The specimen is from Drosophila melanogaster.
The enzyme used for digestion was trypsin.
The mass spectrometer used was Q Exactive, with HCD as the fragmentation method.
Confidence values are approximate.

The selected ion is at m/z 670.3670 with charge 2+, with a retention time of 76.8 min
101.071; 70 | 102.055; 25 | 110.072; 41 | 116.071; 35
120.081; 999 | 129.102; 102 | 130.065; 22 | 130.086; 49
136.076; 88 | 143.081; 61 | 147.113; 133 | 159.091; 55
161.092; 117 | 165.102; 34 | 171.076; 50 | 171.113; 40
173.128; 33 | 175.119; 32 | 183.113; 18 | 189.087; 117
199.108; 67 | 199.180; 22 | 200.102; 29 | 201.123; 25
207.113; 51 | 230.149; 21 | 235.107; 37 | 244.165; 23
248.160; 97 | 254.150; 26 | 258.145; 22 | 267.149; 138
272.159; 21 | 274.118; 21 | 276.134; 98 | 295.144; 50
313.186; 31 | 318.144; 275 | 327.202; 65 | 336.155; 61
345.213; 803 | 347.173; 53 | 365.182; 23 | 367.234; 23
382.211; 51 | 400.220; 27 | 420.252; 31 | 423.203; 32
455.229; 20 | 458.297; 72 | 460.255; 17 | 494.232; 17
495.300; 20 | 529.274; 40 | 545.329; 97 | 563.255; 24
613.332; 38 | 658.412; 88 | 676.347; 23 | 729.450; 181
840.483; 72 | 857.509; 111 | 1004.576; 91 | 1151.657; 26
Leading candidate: TSFFQALSIPTK
Confidence in the match: secure
Molecular formula: C63H98N14O18
Calculated monoisotopic mass: 1338.7184 Da
Mass error: +0.8 ppm
Matched intensity: 85%
Bonds covered: 10 of 11
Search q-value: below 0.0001
Protein: Large ribosomal subunit protein uL10 (RpLP0, P19889)
Residues: 135-146
Protein's organism: Drosophila melanogaster
Observed mass: 1338.719 Da
Fragment annotation:
101.071; 70 (Imm-Q) | 102.055; 25 (unassigned) | 110.072; 41 (unassigned) | 116.071; 35 (unassigned)
120.081; 999 (Imm-F) | 129.102; 102 (y_1-H2O) | 130.065; 22 (unassigned) | 130.086; 49 (y_1-NH3)
136.076; 88 (unassigned) | 143.081; 61 (unassigned) | 147.113; 133 (y_1) | 159.091; 55 (unassigned)
161.092; 117 (a_2) | 165.102; 34 (unassigned) | 171.076; 50 (b_2-H2O) | 171.113; 40 (int(PT-CO))
173.128; 33 (int(LS-CO)) | 175.119; 32 (unassigned) | 183.113; 18 (int(LS-H2O)) | 189.087; 117 (b_2)
199.108; 67 (int(PT)) | 199.180; 22 (unassigned) | 200.102; 29 (int(QA)) | 201.123; 25 (int(LS))
207.113; 51 (int(SF-CO)) | 230.149; 21 (y_2-H2O) | 235.107; 37 (int(SF)) | 244.165; 23 (unassigned)
248.160; 97 (y_2) | 254.150; 26 (int(ALS-H2O)) | 258.145; 22 (unassigned) | 267.149; 138 (int(FF-CO))
272.159; 21 (int(ALS)) | 274.118; 21 (unassigned) | 276.134; 98 (int(FQ)) | 295.144; 50 (int(FF))
313.186; 31 (int(QAL)) | 318.144; 275 (b_3-H2O) | 327.202; 65 (y_3-H2O) | 336.155; 61 (b_3)
345.213; 803 (y_3) | 347.173; 53 (int(FQA)) | 365.182; 23 (unassigned) | 367.234; 23 (unassigned)
382.211; 51 (unassigned) | 400.220; 27 (int(QALS)) | 420.252; 31 (y_8-H2O++) | 423.203; 32 (int(FFQ))
455.229; 20 (unassigned) | 458.297; 72 (y_4) | 460.255; 17 (int(FQAL)) | 494.232; 17 (unassigned)
495.300; 20 (unassigned) | 529.274; 40 (unassigned) | 545.329; 97 (y_5) | 563.255; 24 (unassigned)
613.332; 38 (unassigned) | 658.412; 88 (y_6) | 676.347; 23 (unassigned) | 729.450; 181 (y_7)
840.483; 72 (y_8-NH3) | 857.509; 111 (y_8) | 1004.576; 91 (y_9) | 1151.657; 26 (unassigned)